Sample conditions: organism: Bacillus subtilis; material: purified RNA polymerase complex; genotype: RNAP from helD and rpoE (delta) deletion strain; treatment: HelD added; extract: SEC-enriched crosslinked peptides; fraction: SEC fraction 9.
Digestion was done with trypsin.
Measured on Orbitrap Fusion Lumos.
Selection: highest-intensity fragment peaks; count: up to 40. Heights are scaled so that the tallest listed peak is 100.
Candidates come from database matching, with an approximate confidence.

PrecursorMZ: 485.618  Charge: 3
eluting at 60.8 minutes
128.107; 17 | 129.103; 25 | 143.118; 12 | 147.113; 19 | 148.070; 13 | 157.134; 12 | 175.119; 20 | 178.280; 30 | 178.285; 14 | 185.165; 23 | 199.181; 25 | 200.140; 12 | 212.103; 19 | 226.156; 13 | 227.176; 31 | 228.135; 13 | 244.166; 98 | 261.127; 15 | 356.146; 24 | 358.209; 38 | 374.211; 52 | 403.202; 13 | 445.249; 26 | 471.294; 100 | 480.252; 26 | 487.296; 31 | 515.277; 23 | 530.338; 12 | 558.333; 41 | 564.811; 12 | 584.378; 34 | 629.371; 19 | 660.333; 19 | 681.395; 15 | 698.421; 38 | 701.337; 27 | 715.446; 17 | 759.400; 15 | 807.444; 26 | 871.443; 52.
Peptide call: LLM[Oxidation]LAAQNILNPK - toss-up, 50% / ILM[Oxidation]LAAQNILNPK - toss-up, 50%
I/L variants: identical fragment masses.
Neutral mass: 1453.832 Da
What each peak is, assuming the first:
y4	471.294
y2	244.166
b3	374.211
b5	558.333
y3	358.209
y6	698.421
y5	584.378
b2	227.176
b4	487.296
internal LM[Oxidation]LA	445.249
y1-H2O	129.103
a2	199.181
internal NP	212.103
b6	629.371
y1	147.113
y6-NH3	681.395
internal LM[Oxidation]	261.127
y2-H2O	226.156
internal NI	228.135
internal M[Oxidation]LAA	403.202
a5	530.338
internal NI-CO	200.140